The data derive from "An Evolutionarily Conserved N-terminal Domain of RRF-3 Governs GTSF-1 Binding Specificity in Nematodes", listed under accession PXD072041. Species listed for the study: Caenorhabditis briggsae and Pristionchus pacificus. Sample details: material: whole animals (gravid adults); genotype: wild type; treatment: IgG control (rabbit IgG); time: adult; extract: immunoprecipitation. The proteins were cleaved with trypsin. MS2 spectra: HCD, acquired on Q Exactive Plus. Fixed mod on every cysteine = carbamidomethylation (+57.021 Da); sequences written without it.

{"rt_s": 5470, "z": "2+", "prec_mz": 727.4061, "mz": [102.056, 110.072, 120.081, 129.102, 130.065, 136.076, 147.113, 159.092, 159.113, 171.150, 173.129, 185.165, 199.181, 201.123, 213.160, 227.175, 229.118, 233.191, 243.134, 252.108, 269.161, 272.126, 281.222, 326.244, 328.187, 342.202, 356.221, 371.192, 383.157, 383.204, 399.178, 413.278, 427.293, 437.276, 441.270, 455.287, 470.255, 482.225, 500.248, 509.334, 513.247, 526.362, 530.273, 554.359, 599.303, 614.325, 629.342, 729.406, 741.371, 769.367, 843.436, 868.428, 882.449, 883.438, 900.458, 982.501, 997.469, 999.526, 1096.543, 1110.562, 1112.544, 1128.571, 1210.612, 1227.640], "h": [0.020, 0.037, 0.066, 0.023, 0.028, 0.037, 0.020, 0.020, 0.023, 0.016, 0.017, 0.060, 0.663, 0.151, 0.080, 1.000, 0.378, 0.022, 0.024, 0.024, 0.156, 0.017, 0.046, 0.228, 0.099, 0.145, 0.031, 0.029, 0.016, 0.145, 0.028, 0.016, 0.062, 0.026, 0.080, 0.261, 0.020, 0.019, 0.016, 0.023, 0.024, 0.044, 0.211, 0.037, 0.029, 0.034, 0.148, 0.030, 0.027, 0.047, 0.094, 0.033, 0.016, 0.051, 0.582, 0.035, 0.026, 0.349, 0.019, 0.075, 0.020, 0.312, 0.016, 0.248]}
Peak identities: [(269.16, "y(2)"), (383.20, "y(3)"), (530.27, "y(4)"), (629.34, "y(5)"), (843.44, "y(7)"), (900.46, "y(8)"), (999.53, "y(9)"), (1128.57, "y(10)"), (1227.64, "y(11)"), (614.33, "y(11)++"), (227.18, "b(2)"), (326.24, "b(3)"), (455.29, "b(4)"), (554.36, "b(5)"), (513.25, "y(4)-NH3"), (882.45, "y(8)-H2O"), (883.44, "y(8)-NH3"), (982.50, "y(9)-NH3"), (1110.56, "y(10)-H2O"), (1210.61, "y(11)-NH3"), (437.28, "b(4)-H2O"), (199.18, "a(2)"), (427.29, "a(4)"), (526.36, "a(5)"), (185.17, "internal-LV-CO"), (201.12, "internal-VE-CO"), (213.16, "internal-LV"), (229.12, "internal-VE"), (252.11, "internal-NH"), (272.13, "internal-VGD"), (328.19, "internal-VEV"), (342.20, "internal-LVE"), (371.19, "internal-VGDV"), (399.18, "internal-FNH"), (441.27, "internal-LVEV"), (102.06, "imm. E"), (110.07, "imm. H"), (120.08, "imm. F")]
Peptide call: LLVEVGDVVFNHL - 99%
Modified residues: none
Formula: C68H108N16O19
Error: -0.0 ppm
Matched intensity: 90%
Cleavages seen: 9 of 12
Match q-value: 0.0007
Protein: Serine aminopeptidase S33 domain-containing protein (WBGene00304929, A0A8R1V308)
Protein's organism: Pristionchus pacificus